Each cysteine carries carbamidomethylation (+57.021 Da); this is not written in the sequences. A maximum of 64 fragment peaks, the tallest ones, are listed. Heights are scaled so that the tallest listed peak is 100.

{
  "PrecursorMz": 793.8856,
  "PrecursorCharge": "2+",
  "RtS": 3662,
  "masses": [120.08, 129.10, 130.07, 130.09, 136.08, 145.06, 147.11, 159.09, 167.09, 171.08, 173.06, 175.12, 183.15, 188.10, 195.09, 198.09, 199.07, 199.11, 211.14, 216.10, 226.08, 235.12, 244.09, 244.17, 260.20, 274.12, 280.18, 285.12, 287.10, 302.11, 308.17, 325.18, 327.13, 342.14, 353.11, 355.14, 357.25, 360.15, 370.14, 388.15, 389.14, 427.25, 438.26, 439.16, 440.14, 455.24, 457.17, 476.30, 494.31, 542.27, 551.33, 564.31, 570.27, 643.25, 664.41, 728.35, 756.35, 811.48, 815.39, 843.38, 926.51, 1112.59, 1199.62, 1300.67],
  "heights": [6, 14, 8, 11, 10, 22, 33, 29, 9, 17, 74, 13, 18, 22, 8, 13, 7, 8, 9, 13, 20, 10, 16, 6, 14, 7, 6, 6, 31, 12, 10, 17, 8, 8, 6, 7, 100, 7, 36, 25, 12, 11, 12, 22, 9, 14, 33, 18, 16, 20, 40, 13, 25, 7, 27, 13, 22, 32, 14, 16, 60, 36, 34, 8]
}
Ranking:
1. (+43.01)-ENTSWDFLGHPLK: very high, 99%
PTMs: carbamylation on the N-terminus
Elemental formula: C72H103N19O22
Calculated monoisotopic mass: 1585.7525 Da
Matched intensity: 72%
Source protein: Cytochrome b5 reductase 4 (CYB5R4, Q7L1T6)
Location: 248-260
Neutral mass: 1585.757 Da
Order not shown by the fragments: none
Assigned peaks:
147.11 y(1) +K
260.20 y(2) +L
357.25 y(3) +P
494.31 y(4) +H
551.33 y(5) +G
664.41 y(6) +L
811.48 y(7) +F
926.51 y(8) +D
1112.59 y(9) +W
1199.62 y(10) +S
1300.67 y(11) +T
173.06 b(1) +(+43.01)-E
287.10 b(2) +N
388.15 b(3) +T
129.10 y(1)-H2O
130.09 y(1)-NH3
476.30 y(4)-H2O
370.14 b(3)-H2O
457.17 b(4)-H2O
643.25 b(5)-H2O
145.06 a(1)
360.15 a(3)
167.09 int(GH-CO)
183.15 int(PL-CO)
188.10 int(NT-CO)
195.09 int(GH)
198.09 int(NT-H2O)
211.14 int(PL)
216.10 int(NT)
235.12 int(HP)
274.12 int(SW)
302.11 int(WD)
308.17 int(LGH)
389.14 int(SWD)
455.24 int(FLGH)
120.08 imm. F
159.09 imm. W

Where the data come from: The sample under study is from Homo sapiens. Conditions of this sample: clinical group: histologically normal; time: adult; material: monocytes; extract: basic reversed-phase peptide fractionation; method: basic reversed-phase fractionation, LTQ Orbitrap Elite; fraction: 23. Peptides were produced with trypsin as the protease. The spectra were recorded with HCD fragmentation.